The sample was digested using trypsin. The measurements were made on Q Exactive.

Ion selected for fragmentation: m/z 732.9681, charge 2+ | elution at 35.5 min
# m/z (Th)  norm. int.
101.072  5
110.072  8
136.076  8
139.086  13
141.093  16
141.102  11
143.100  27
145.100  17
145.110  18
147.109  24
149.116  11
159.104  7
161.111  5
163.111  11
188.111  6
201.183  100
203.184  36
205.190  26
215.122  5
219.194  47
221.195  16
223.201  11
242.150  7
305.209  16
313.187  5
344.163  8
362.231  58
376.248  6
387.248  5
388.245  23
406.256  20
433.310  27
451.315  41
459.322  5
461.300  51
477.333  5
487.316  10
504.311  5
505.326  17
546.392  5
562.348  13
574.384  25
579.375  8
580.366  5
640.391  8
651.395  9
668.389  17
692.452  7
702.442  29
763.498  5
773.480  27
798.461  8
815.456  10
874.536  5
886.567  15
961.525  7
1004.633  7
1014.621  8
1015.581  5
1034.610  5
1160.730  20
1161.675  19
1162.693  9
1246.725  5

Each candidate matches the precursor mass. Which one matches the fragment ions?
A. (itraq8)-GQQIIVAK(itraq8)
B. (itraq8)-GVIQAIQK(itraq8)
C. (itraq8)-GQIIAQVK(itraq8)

Answer: B

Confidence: 0.99
Peak labels:
451.315 → y1
579.375 → y2
692.452 → y3
763.498 → y4
1004.633 → y6
362.231 → b1
461.300 → b2
574.384 → b3
702.442 → b4
773.480 → b5
886.567 → b6
1014.621 → b7
562.348 → y2-17
874.536 → y5-17
433.310 → a2
546.392 → a3
313.187 → IQA internal
101.072 → imm. Q
305.209 → whole tag